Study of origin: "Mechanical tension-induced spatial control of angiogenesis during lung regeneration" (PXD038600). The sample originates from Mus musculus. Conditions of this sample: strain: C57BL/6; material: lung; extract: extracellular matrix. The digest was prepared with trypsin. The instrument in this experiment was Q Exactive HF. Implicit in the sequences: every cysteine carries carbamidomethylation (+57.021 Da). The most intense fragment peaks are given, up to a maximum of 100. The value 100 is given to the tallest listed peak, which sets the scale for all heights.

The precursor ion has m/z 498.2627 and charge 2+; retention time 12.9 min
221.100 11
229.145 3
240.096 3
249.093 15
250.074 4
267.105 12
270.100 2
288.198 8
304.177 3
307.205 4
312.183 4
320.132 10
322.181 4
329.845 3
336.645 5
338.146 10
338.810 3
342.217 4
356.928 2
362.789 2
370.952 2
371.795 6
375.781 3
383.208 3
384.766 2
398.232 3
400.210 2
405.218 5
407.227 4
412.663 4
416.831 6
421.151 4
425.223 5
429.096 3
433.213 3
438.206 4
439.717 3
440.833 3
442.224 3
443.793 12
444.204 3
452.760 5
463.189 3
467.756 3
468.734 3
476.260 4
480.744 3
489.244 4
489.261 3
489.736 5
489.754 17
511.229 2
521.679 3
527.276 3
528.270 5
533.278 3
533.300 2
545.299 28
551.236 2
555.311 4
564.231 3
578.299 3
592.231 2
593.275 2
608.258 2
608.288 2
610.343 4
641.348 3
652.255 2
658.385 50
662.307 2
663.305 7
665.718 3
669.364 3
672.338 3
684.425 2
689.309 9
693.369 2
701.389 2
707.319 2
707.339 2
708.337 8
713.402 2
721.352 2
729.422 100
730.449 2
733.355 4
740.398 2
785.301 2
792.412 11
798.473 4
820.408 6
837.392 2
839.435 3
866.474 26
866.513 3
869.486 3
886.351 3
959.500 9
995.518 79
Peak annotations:
m/z 288.198: y2
m/z 545.299: y4
m/z 658.385: y5
m/z 729.422: y6
m/z 866.474: y7
m/z 267.105: b2
m/z 338.146: b3
m/z 708.337: b6
m/z 400.210: y3-NH3
m/z 528.270: y4-NH3
m/z 641.348: y5-NH3
m/z 425.223: y7-NH3(2+)
m/z 249.093: b2-H2O
m/z 320.132: b3-H2O
m/z 433.213: b4-H2O
m/z 489.261: parent-H2O(2+)
m/z 489.754: parent-NH3(2+)
m/z 995.518: parent
m/z 442.224: internal-ALQE
Proposed peptides:
1. EHALQELR 99%
Modifications: none; Elemental formula: C42H70N14O14; Calculated mass: 994.5196 Da; Precursor mass error: -8.8 ppm; Share of listed intensity explained: 57%; Bonds covered: 5 of 7; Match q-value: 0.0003; From protein: Heat shock 70 kDa protein 12B (Hspa12b, Q9CZJ2); Taxon: Mus musculus; Observed mass: 994.511 Da; Order taken from the database: Q5-E6, L7-R8